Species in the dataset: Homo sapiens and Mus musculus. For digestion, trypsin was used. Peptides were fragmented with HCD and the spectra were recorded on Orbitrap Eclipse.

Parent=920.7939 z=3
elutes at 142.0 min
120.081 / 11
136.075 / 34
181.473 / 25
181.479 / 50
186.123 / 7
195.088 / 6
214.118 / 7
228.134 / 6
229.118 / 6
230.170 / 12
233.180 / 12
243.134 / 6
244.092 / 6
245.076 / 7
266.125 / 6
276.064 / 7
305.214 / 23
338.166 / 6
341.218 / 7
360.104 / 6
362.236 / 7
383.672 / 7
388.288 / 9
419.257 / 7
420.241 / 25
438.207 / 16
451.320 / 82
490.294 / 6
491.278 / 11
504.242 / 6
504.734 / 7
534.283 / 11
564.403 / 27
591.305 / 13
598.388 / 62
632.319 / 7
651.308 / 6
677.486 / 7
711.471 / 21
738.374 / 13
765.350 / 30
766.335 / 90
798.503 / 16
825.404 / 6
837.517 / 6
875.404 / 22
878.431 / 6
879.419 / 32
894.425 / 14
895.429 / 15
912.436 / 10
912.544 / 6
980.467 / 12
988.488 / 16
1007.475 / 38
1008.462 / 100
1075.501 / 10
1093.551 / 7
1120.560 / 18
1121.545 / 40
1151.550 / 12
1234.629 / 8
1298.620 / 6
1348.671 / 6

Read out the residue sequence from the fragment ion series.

Precursor m/z = 920.7939, charge = 3+, neutral mass = 2759.360 Da.

Starting from water plus a proton (19.018), the y series reads from the C-terminus:
y1 451.320: +432.302 = K(+304.21)
y2 564.403: +113.083 = L/I
y3 677.486: +113.083 = L/I
y4 837.517: +160.031 = C(+57.02)
From: last y ion; to: whole peptide (MH+); difference: 1922.85 = an open gap

b fragments, read from the N-terminus, starting with one proton (1.007):
b1 419.257: +418.250 = N with the terminal +304.21
b2 534.283: +115.026 = D
b3 591.305: +57.022 = G
b4 738.374: +147.069 = F
b5 825.404: +87.030 = S
b6 912.436: +87.032 = S
b7 1075.501: +163.065 = Y

From b 1075.501, y 837.517 and the neutral mass: 848.36 = an open gap

Together the steps give [TMTpro]-NDGFSSY[gap 848.36]C[Carbamidomethyl]LLK[TMTpro], with each open stretch written as its mass. L = Leu or Ile.

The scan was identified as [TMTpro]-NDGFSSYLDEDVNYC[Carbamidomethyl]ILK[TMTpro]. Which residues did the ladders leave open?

LDEDVNY weighs 848.355, for the gap of 848.36.
Whole peptide: calculated 2759.361 Da, measured 2759.360.

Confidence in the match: firm
Interpreted peaks: 120.081 = imm(F) | 136.075 = imm(Y) | 305.214 = cleaved tag | 360.104 = internal DED | 419.257 = b1 | 451.320 = y1 | 534.283 = b2 | 564.403 = y2 | 591.305 = b3 | 677.486 = y3 | 738.374 = b4 | 825.404 = b5 | 837.517 = y4 | 894.425 = b6-18 | 895.429 = b6-18+i | 912.436 = b6 | 1075.501 = b7